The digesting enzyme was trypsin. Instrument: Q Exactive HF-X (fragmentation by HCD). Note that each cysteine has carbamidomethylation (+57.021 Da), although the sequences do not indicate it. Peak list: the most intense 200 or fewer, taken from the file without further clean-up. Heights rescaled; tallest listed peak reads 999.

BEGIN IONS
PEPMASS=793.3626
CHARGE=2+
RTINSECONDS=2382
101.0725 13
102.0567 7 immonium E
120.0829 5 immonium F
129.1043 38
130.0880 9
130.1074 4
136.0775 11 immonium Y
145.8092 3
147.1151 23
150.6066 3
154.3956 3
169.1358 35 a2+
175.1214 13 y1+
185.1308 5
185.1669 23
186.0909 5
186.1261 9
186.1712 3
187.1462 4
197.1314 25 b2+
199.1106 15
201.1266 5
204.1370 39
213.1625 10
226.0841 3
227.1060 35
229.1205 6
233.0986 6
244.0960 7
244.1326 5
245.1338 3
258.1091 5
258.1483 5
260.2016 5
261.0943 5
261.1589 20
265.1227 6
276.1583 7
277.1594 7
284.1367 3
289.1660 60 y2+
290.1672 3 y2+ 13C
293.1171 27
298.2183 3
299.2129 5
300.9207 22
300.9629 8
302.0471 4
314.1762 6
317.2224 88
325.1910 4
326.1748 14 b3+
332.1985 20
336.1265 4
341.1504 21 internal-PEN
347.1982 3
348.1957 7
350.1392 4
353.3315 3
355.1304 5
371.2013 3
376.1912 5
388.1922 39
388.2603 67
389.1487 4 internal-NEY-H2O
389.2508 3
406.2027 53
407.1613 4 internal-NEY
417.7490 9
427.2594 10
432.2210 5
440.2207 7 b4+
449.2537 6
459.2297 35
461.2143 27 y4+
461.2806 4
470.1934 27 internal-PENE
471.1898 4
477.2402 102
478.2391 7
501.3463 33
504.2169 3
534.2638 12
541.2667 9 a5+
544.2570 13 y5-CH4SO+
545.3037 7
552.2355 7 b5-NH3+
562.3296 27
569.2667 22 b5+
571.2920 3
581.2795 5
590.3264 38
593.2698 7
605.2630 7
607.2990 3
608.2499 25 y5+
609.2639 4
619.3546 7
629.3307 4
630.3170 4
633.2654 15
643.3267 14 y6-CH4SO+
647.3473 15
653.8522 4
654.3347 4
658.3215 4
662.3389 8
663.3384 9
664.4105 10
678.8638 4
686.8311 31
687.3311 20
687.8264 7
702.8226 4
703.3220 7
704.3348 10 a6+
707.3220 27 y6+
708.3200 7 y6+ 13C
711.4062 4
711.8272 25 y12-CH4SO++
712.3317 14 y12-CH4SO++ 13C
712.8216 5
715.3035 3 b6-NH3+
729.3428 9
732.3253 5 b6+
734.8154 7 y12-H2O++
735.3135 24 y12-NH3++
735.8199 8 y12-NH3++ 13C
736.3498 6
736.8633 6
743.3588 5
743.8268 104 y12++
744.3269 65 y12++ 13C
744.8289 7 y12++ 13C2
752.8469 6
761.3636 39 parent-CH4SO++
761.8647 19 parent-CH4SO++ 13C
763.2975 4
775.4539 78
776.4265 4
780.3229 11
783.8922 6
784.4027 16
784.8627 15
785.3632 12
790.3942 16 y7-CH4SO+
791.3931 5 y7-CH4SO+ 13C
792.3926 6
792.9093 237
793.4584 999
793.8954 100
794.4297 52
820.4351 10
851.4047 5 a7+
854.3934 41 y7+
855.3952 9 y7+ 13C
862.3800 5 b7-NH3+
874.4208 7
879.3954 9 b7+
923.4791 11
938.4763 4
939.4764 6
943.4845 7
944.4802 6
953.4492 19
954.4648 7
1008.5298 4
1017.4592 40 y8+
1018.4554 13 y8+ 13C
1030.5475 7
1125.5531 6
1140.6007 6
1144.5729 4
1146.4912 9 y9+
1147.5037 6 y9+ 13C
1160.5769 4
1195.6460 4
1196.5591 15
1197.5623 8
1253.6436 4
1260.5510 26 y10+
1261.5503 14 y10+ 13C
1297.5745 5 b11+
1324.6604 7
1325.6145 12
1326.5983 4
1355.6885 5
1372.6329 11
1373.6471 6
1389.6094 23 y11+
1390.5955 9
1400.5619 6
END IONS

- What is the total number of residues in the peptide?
  Number of residues: 13.

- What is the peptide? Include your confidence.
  {"VPENEYFVM(ox)GDNR": 0.99}

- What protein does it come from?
  Signal peptidase I (lepB, A0A2R8A0B8, Carnobacterium divergens), residues 169 to 181.